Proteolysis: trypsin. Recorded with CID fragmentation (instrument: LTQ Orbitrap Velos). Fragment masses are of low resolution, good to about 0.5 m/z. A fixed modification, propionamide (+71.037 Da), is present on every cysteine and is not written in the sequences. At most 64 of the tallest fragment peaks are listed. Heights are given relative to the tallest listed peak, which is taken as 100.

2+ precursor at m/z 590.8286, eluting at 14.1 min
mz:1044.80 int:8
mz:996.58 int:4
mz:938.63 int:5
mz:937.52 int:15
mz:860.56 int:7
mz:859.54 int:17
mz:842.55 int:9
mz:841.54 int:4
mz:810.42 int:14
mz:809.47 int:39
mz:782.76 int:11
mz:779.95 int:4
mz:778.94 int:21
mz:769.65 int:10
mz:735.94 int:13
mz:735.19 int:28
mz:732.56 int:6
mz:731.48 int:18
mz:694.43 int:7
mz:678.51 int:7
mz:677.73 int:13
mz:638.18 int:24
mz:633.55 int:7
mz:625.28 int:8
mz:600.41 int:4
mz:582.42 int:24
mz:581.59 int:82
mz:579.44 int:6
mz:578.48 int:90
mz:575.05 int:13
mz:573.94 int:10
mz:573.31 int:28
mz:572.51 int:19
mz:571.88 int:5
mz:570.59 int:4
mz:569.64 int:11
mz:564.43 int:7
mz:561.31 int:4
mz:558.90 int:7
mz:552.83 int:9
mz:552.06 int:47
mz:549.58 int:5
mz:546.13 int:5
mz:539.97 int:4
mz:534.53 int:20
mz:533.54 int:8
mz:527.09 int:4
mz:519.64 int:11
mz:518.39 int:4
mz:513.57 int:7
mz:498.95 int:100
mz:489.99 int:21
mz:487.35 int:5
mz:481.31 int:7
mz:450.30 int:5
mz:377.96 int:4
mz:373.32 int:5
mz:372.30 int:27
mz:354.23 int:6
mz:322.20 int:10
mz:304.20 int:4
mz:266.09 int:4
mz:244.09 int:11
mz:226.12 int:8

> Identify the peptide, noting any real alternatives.
LAHQMLDKPK
Certainty: 0.99

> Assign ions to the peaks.
226.12  y2-H2O
244.09  y2
304.20  b3-H2O
322.20  b3
354.23  y3-H2O
372.30  y3
373.32  y3 isotope
450.30  b4
487.35  y4
489.99  y8-H2O 2+
498.95  y8 2+
534.53  y9 2+
564.43  b5-NH3
581.59  p-H2O 2+
600.41  y5
694.43  b6
731.48  y6
732.56  y6 isotope
809.47  b7
810.42  b7 isotope
841.54  y7-H2O
842.55  y7-NH3
859.54  y7
860.56  y7 isotope
937.52  b8
938.63  b8 isotope
996.58  y8

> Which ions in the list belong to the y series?
y2, y3, y4, y5, y6, y7, y8 and y9.

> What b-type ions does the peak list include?
b3, b4, b6, b7 and b8.

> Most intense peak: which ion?
You are looking at y8 2+ at m/z 498.95, which corresponds to the last 8 residues (HQMLDKPK), charge 2+.

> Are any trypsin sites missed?
No missed cleavages.